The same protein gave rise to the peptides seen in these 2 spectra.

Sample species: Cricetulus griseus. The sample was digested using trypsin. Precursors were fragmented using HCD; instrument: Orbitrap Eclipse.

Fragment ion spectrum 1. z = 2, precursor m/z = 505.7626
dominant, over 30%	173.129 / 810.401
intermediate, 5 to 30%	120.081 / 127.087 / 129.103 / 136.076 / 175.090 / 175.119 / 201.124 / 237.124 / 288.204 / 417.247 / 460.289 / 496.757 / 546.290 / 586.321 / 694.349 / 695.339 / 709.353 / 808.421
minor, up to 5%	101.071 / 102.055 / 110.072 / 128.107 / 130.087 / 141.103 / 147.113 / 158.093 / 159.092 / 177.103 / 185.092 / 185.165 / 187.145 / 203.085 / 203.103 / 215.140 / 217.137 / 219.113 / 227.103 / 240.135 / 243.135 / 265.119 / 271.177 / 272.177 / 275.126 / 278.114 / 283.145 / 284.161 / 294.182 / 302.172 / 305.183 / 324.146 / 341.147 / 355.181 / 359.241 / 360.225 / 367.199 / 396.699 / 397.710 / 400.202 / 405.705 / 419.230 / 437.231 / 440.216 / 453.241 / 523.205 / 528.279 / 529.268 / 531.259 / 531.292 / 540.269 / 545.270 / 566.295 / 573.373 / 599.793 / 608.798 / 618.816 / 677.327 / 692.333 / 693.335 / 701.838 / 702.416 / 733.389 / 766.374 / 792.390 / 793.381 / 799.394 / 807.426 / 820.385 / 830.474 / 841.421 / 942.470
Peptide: SITYEELR
Probability correct: 0.99
Peak identities:
102.055: imm. E
136.076: imm. Y
158.093: y1-NH3+
173.129: a2+
175.119: y1+
187.145: int. IT-CO
201.124: b2+
215.140: int. IT
237.124: int. TY-CO
243.135: int. EL
265.119: int. TY
271.177: y2-NH3+
284.161: b3-H2O+
288.204: y2+
302.172: b3+
355.181: y5++
396.699: y6-H2O++
405.705: y6++
417.247: y3+
453.241: y7-H2O++
496.757: precursor-H2O++
523.205: int. TYEE
528.279: y4-H2O+
529.268: y4-NH3+
546.290: y4+
692.333: y5-NH3+
709.353: y5+
792.390: y6-H2O+
793.381: y6-NH3+
810.401: y6+
Likely co-fragmented peptide: AMIENFSAK (2+, m/z 505.75): y1+ 147.113, b2+ 203.085, y3+ 305.183, y5+ 566.295, y6+ 695.339, y7+ 808.421

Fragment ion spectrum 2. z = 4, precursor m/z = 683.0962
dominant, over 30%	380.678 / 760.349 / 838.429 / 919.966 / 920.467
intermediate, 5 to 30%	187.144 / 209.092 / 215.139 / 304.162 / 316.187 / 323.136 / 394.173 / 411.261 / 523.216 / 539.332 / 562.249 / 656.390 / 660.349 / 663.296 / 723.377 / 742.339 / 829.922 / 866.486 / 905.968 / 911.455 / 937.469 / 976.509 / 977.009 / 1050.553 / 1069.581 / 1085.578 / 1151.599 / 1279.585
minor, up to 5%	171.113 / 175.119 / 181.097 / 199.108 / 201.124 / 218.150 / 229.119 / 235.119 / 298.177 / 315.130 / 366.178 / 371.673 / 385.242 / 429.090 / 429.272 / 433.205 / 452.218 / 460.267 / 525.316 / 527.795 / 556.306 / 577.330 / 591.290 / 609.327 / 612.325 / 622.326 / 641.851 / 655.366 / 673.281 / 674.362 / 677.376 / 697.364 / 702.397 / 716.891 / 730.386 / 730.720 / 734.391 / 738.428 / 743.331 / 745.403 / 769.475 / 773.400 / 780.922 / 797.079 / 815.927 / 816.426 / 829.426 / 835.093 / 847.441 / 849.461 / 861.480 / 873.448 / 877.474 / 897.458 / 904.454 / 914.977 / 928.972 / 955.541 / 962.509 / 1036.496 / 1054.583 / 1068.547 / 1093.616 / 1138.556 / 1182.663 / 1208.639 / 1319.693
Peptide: EPNAEVPRPIPHIGADYIPTEEER
Probability correct: 0.99
Peak identities:
171.113: int. IG
175.119: y1+
199.108: a2+
201.124: int. EV-CO
209.092: b2-H2O+
229.119: int. EV
235.119: int. PH
304.162: y2+
315.130: int. NAE
323.136: b3-H2O+
371.673: y6-H2O++
380.678: y6++
394.173: b4-H2O+
433.205: y3+
523.216: b5-H2O+
562.249: y4+
591.290: int. PHIGAD
660.349: b12-H2O++
663.296: y5+
697.364: y18+++
716.891: b13-H2O++
723.377: b20+++
730.386: y19+++
730.720: y19+++ M+1
742.339: y6-H2O+
745.403: b14-H2O++
760.349: y6+
773.400: y20+++
780.922: b15-H2O++
797.079: y21+++
835.093: y22+++
838.429: b16-H2O++
847.441: b16++
919.966: b17-H2O++
920.467: b17-H2O++ M+1
928.972: b17++
976.509: b18-H2O++
977.009: b18-NH3++
1036.496: y8+
1085.578: b10-H2O+
1279.585: y11+
1319.693: b12-H2O+
Likely co-fragmented peptide: RFGVPVIADGGIQNVGHIAK (3+, m/z 683.39): y2+ 218.150, b4+ 460.267, y5+ 525.316, b6+ 656.390, y7+ 738.428, b7+ 769.475, y8+ 866.486, b9+ 955.541, b11+ 1069.581, y11+ 1093.616, b12+ 1182.663, y12+ 1208.639

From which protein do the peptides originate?
OCIA domain-containing protein 1 (Ociad1, G3IEB4).

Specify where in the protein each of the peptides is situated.
EPNAEVPRPIPHIGADYIPTEEER (9-32), SITYEELR (198-205).

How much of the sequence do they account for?
Residues covered: 32; residues in the protein: 247; coverage: 13%.